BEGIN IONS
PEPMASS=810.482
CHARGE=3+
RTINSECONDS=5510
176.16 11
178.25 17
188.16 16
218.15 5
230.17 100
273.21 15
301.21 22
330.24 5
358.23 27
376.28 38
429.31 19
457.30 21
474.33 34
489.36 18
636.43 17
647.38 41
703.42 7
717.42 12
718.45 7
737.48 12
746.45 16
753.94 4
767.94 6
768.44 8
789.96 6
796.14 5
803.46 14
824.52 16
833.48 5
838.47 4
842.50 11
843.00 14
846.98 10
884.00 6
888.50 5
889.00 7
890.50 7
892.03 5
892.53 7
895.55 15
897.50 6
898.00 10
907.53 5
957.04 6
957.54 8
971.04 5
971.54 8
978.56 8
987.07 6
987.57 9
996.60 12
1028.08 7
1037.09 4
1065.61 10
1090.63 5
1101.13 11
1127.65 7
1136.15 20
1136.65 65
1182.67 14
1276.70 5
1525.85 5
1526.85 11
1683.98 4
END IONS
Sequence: (tmt)-AGVW(kyn)VGSK(tmt)GETASTFLK(tmt), 90%
Mods: a TMT 6/10/11-plex tag on the N-terminus, oxidation to kynurenine on W4, a TMT 6/10/11-plex tag on K8 and a TMT 6/10/11-plex tag on K17; Elemental formula: C102[13C]12H184N23[15N]3O31; Calculated monoisotopic mass: 2428.3934 Da; Explained intensity: 68%; Cleavages seen: 15 of 16; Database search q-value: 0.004; Protein: 3-chloro-4-hydroxyphenylacetate reductive dehalogenase (cprA, P81594); Taxon: Desulfitobacterium hafniense; Order not fixed by the main ion series: G9-E10
Peak annotations: [(230.17, "whole tag"), (273.21, "a1"), (301.21, "b1"), (330.24, "a2"), (358.23, "b2"), (376.28, "y1"), (429.31, "a3"), (457.30, "b3"), (489.36, "y2"), (636.43, "y3"), (647.38, "b4"), (717.42, "b10^2"), (718.45, "a5"), (737.48, "y4"), (746.45, "b5"), (767.94, "b11^2"), (768.44, "b11^2 13C"), (803.46, "b6"), (824.52, "y5"), (833.48, "y12-18^2"), (842.50, "y12^2"), (843.00, "y12^2 13C"), (846.98, "b13^2"), (888.50, "b14-18^2"), (889.00, "b14-18^2 13C"), (890.50, "b7"), (892.03, "y13^2"), (892.53, "y13^2 13C"), (895.55, "y6"), (897.50, "b14^2"), (898.00, "b14^2 13C"), (971.04, "b15^2"), (971.54, "b15^2 13C"), (978.56, "y14-17^2"), (987.07, "y14^2"), (987.57, "y14^2 13C"), (996.60, "y7"), (1028.08, "y15-17^2"), (1182.67, "y9"), (1683.98, "y12")]

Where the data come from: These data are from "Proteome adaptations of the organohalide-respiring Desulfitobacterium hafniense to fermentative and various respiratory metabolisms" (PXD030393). The sample under study is from Desulfitobacterium hafniense DCB-2. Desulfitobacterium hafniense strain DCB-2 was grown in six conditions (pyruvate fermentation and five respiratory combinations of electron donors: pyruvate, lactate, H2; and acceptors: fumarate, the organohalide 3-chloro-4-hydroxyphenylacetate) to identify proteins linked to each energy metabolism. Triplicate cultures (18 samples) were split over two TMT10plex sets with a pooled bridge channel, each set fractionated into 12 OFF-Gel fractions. Experimental condition: strain: DCB-2; material: cells; extract: OFF-Gel peptide fraction; fraction: 11. Proteolytic enzyme: trypsin. Recorded with HCD fragmentation (instrument: Orbitrap Fusion Lumos).